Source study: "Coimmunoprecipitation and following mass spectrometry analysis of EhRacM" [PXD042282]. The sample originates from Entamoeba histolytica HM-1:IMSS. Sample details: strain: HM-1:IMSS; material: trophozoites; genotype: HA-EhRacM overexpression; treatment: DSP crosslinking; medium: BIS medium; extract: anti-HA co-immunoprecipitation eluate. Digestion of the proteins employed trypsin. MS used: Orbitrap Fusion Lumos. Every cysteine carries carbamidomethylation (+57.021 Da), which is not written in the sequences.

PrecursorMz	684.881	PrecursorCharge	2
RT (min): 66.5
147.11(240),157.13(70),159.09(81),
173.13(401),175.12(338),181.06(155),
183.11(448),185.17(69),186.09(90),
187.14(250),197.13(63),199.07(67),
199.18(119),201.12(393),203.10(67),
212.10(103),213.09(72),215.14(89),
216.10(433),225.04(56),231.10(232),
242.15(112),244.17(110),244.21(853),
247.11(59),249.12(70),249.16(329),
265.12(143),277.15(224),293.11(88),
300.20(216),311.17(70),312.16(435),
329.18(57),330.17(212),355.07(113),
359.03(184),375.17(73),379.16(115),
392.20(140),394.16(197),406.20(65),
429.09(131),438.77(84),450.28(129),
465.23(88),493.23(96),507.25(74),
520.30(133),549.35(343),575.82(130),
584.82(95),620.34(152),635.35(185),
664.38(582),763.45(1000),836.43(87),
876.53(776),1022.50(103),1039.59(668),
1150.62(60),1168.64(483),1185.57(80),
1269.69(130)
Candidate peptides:
- VTEYLVDVFKR [99%]
Elemental formula: C64H101N15O18
Intensity explained: 65%
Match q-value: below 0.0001
Source protein: Endoplasmic reticulum chaperone BIP (EHI_199590, C4M770)
Protein positions: 261-271
Protein's organism: Entamoeba histolytica
Measured neutral mass: 1367.747 Da
Fragment matches: 173.13 a2 | 175.12 y1 | 183.11 b2-H2O | 201.12 b2 | 203.10 int TE-CO | 213.09 int TE-H2O | 231.10 int TE | 249.16 int YL-CO | 265.12 int EY-CO | 277.15 int YL | 293.11 int EY | 312.16 b3-H2O | 330.17 b3 | 394.16 int TEY | 406.20 int EYL | 438.77 y7^2+ | 450.28 y3 | 465.23 a4 | 493.23 b4 | 507.25 int TEYL | 520.30 y8^2+ | 549.35 y4 | 575.82 y9-H2O^2+ | 584.82 y9^2+ | 635.35 y10^2+ | 664.38 y5 | 763.45 y6 | 876.53 y7 | 1039.59 y8 | 1150.62 y9-H2O | 1168.64 y9 | 1269.69 y10